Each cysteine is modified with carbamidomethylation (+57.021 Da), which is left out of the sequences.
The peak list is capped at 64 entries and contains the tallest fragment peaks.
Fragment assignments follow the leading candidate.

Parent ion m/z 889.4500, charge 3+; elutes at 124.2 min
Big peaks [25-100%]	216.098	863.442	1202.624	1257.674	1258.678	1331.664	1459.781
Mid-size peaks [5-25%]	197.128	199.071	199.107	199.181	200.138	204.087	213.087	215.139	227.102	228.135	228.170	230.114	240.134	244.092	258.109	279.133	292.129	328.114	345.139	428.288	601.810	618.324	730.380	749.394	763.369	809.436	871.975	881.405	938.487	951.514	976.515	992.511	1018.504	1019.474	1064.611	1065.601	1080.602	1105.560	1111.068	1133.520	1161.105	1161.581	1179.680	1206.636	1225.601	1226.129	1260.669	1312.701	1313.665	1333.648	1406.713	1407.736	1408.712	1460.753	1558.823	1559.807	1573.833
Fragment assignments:
y(6)+: 749.394
y(7)+ +N: 863.442
y(8)+ +I: 976.515
y(9)+ +E: 1105.560
y(10)+ +P: 1202.624
y(10)++: 601.810
y(11)+ +E: 1331.664
y(12)+ +K: 1459.781
y(12)++: 730.380
y(13)+ +V: 1558.823
y(15)++ +AI: 871.975
y(20)++: 1161.105
y(21)++ +E: 1225.601
b(2)+ +TN: 216.098
b(3)+ +E: 345.139
y(11)-H2O+: 1313.665
b(2)-NH3+: 199.071
b(3)-NH3+: 328.114
TL-H2O internal: 197.128
EP-CO internal: 199.107
IN-CO internal: 200.138
TL internal: 215.139
EP internal: 227.102
IN internal: 228.135
VK internal: 228.170
QE-CO internal: 230.114
NE internal: 244.092
QE internal: 258.109
YQ internal: 292.129
Leading candidate: TNETGYQEAIVKEPEINTTLQMR isolated at M+1
Conf.: 85%
Other possibilities: something unlisted - 15%
Modified residues: none
Chemical formula: C113H185N31O41S
Theoretical neutral mass: 2664.3065 Da
Share of listed intensity explained: 53%
Bonds covered: 11 of 22
Organism: Homo sapiens
Precursor neutral mass: 2665.328 Da (M+1 peak)
Residues the ladder does not order: T1-N2, T4-E8, A9-I10, T18-R23

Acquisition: The sample under study is from Homo sapiens. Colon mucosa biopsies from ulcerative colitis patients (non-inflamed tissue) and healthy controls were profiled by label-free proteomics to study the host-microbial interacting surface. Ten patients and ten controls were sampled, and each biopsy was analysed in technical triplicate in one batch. Conditions of this sample: material: colon mucosa biopsy (sigmoid); clinical group: ulcerative colitis (non-inflamed tissue); method: nanoLC C18, Q Exactive Plus, positive DDA, label-free. The protein sample was treated with trypsin for digestion. The data were collected using HCD fragmentation.